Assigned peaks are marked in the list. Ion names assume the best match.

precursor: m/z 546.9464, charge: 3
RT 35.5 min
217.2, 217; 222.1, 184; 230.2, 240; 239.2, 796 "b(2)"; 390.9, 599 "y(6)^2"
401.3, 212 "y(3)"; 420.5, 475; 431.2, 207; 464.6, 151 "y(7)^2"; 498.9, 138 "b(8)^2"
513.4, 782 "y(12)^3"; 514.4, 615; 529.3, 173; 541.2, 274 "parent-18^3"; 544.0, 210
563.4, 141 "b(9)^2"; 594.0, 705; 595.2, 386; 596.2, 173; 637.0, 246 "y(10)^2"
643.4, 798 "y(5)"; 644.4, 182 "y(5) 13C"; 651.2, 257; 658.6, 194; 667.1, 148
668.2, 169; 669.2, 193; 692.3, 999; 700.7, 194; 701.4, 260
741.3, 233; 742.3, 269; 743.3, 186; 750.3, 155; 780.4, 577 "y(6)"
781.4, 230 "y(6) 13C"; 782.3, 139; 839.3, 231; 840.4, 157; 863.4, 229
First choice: THQDETFHELLIR
Match probability: 99%
Other possibilities: -
Mods: none; Matched intensity: 40%; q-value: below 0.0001; From protein: Plipastatin synthase subunit E (ppsE, O31827); Residues: 316-328; Organism: Bacillus subtilis; Measured neutral mass: 1637.817 Da; Order not shown by the fragments: D4-T6, L11-R13

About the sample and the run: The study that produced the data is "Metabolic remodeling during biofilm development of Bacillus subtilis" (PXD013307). Species of origin: Bacillus subtilis subsp. subtilis NCIB 3610 = ATCC 6051 = DSM 10. The sample: strain: NCIB 3610; material: pellicle biofilm cells; time: 32 h. The proteins had been digested by trypsin. Precursor fragmentation: HCD. Fragments were measured at unit resolution, so match them within 0.5 m/z.